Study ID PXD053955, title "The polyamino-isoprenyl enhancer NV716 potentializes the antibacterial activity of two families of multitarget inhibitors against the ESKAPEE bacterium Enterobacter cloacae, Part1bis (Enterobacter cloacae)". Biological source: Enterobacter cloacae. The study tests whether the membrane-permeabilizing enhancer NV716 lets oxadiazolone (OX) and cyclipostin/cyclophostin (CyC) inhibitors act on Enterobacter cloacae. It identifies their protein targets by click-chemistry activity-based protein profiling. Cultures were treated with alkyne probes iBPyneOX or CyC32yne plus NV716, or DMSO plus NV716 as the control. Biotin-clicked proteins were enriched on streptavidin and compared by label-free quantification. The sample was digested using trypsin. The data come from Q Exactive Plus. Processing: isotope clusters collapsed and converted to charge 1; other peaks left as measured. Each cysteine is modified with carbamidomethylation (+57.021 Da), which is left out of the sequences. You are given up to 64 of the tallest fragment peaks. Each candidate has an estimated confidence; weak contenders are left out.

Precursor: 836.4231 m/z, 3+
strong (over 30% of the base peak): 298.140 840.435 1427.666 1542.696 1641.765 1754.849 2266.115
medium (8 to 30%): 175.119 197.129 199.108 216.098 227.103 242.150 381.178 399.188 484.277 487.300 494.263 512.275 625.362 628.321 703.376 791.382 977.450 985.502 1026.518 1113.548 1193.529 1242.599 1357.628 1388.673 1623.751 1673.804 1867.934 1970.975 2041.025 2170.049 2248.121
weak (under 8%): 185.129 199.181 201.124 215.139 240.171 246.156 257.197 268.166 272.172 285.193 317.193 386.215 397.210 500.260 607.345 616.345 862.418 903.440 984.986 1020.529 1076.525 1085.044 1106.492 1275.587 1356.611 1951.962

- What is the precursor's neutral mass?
  Mass (neutral) 2506.247 Da, computed as (m/z − 1.00728) × 3.

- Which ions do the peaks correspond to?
  175.119	y1
246.156	y2
317.193	y3
487.300	y5
616.345	y6
703.376	y7
840.435	y8
1026.518	y9
1113.548	y10
1242.599	y11
1427.666	y13
1542.696	y14
1641.765	y15
1754.849	y16
1867.934	y17
984.986	y18^2+
1085.044	y20^2+
2266.115	y21
242.150	b3
1623.751	y15-18
1951.962	y18-17
1076.525	y20-17^2+
2248.121	y21-18
185.129	internal LA
197.129	internal VP
199.108	internal PE-28
215.139	internal TL
227.103	internal PE
268.166	internal AVP
298.140	internal PEA
397.210	internal AVPE
399.188	internal PEAT
512.275	internal PEATL

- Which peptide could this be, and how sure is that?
  AAVPEATLIVDANESWHSEGLAAR (very strong)

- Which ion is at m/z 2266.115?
  The ion y21 gives the peak at m/z 2266.115; it corresponds to the last 21 residues (PEATLIVDANESWHSEGLAAR), charge 1+.